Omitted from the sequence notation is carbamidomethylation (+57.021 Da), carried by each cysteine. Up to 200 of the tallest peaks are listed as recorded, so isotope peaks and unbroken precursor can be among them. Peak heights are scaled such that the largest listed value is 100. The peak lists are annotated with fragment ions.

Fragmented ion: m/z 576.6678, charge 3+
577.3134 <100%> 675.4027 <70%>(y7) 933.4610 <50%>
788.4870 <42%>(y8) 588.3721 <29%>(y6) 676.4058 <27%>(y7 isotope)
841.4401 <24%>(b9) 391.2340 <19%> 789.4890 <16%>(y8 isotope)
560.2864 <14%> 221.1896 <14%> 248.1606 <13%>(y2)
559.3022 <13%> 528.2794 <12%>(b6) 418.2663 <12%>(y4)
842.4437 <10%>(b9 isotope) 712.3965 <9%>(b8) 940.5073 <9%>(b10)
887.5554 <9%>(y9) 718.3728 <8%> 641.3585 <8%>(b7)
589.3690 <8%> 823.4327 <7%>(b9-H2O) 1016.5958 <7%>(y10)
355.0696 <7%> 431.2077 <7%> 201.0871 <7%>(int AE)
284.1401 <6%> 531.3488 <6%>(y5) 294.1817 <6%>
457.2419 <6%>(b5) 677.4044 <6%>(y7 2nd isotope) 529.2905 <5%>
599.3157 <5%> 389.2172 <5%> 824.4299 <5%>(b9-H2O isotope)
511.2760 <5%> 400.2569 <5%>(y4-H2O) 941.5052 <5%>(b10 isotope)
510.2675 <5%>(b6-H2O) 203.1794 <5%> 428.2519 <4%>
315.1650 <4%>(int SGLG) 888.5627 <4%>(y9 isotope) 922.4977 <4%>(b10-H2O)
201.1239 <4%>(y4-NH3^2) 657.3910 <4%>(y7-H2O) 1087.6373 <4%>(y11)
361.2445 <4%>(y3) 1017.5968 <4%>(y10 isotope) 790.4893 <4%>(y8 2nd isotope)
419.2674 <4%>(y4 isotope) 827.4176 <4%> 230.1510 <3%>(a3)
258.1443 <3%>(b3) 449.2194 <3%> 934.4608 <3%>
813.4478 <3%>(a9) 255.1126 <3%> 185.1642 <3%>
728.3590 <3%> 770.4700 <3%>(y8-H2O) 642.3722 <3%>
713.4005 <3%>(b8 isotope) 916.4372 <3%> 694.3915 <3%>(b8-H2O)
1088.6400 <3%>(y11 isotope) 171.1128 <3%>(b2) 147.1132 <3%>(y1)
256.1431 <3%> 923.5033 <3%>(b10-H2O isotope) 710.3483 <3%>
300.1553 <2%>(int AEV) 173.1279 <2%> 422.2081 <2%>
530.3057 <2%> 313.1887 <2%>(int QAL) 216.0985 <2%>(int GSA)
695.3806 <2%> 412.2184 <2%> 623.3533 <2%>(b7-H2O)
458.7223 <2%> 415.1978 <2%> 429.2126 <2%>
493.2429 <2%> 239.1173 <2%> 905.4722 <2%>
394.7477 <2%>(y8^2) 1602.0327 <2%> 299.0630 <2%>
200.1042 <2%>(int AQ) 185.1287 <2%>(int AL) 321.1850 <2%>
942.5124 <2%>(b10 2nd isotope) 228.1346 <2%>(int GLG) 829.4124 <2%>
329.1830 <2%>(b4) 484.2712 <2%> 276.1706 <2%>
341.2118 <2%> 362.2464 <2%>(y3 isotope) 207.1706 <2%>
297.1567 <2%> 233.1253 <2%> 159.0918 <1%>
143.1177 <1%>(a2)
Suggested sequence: LGSAQALAEVISGLGLTK
Confidence: 99%
PTMs: none
Elemental formula: C76H134N20O25
Monoisotopic mass: 1726.9829 Da
Precursor error: -0.8 ppm
Share of listed intensity explained: 55%
Cleavages seen: 16 of 17
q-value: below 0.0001
Species: Saccharomyces cerevisiae
Neutral mass: 1726.982 Da
Stretches of unproven order: L1-G2

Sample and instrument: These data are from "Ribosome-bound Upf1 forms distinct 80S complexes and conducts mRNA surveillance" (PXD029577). Sample organism: Saccharomyces cerevisiae. Conditions of this sample: method: Orbitrap Fusion Lumos, C-terminal FLAG tag dataset. The proteins were cleaved with trypsin.